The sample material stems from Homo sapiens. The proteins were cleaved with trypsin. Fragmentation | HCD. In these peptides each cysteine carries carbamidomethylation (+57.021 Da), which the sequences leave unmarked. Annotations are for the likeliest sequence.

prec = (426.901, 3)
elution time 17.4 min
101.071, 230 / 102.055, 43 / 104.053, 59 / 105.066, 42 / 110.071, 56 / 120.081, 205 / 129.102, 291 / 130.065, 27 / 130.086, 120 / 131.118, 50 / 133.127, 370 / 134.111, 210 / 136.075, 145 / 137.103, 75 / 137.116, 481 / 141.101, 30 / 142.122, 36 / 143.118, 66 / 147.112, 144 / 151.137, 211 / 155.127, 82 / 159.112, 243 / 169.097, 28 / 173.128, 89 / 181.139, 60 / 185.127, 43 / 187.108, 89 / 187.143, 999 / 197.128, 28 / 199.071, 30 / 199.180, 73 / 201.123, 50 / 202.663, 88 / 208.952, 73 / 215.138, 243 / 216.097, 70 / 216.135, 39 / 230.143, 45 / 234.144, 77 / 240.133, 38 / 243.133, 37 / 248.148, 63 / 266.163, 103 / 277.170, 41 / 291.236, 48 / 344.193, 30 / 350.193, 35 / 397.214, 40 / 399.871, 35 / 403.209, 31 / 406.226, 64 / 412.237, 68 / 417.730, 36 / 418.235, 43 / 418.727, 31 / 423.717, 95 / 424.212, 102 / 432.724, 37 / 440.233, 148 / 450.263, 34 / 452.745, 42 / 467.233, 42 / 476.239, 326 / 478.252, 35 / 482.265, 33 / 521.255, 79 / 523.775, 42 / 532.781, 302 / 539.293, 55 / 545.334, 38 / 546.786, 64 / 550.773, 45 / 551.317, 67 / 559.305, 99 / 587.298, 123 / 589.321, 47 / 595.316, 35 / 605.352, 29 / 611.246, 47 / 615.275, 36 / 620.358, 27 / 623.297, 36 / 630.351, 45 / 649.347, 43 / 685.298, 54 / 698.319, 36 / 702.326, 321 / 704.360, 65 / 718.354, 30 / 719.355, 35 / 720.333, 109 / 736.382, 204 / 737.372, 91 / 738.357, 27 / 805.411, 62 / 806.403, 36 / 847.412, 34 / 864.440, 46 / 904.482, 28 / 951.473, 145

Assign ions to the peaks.
* 101.071 = imm Q
* 129.102 = y1-H2O
* 130.086 = y1-NH3
* 147.112 = y1
* 187.143 = a2
* 197.128 = b2-H2O
* 215.138 = b2
* 216.135 = y2-H2O
* 234.144 = y2
* 344.193 = internal QSK
* 406.226 = y4
* 423.717 = y8-H2O(2+)
* 424.212 = y8-NH3(2+)
* 432.724 = y8(2+)
* 467.233 = y9-H2O(2+)
* 476.239 = y9(2+)
* 521.255 = y5
* 523.775 = y10-H2O(2+)
* 532.781 = y10(2+)
* 589.321 = y11(2+)
* 649.347 = y6
* 719.355 = y7-NH3
* 736.382 = y7
* 847.412 = y8-NH3
* 864.440 = y8
* 951.473 = y9

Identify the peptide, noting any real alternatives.
TLISQSKDTASK
Confidence: 99%

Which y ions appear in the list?
y1, y2, y4, y5, y6, y7, y8, y9, y10 and y11.

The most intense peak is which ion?
Assignment for m/z 187.143: a2, i.e. the first 2 residues (TL), charge 1+, minus CO.

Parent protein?
Mitogen-activated protein kinase kinase kinase 4 (MAP3K4, Q9Y6R4), residues 1279 to 1290.

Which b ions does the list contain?
b2.